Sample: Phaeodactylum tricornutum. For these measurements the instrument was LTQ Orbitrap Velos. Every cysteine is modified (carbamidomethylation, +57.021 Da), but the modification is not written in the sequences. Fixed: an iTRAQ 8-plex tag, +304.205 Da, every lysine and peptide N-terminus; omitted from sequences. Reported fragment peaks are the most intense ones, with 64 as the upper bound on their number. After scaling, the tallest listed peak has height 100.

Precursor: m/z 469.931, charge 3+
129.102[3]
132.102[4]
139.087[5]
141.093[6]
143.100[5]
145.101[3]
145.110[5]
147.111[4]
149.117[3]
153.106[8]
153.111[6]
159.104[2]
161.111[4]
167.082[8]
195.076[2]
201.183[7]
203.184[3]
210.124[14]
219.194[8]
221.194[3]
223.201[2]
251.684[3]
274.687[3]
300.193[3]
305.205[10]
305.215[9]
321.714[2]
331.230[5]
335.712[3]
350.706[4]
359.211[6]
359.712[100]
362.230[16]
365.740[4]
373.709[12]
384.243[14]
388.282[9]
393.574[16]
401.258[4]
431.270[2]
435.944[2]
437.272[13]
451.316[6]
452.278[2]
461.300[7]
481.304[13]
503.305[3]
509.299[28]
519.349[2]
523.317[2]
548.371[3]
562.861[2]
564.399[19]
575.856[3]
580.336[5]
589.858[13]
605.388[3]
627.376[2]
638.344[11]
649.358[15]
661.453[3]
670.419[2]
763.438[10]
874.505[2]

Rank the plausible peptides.
GFAS[Phospho]PKI
Estimated confidence: 0.99

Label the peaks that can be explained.
132.102: y1
305.215: whole tag
331.230: y3++
362.230: b1
365.740: y4-H3PO4++
401.258: y5-H3PO4++
437.272: p-H3PO4+++
481.304: a2
509.299: b2
564.399: y2
580.336: b3
589.858: b6-H3PO4++
649.358: b4-H3PO4
661.453: y3

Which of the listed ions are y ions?
y1, y2 and y3.

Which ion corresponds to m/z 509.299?
m/z 509.299 corresponds to b2, i.e. the first 2 residues (GF), charge 1+.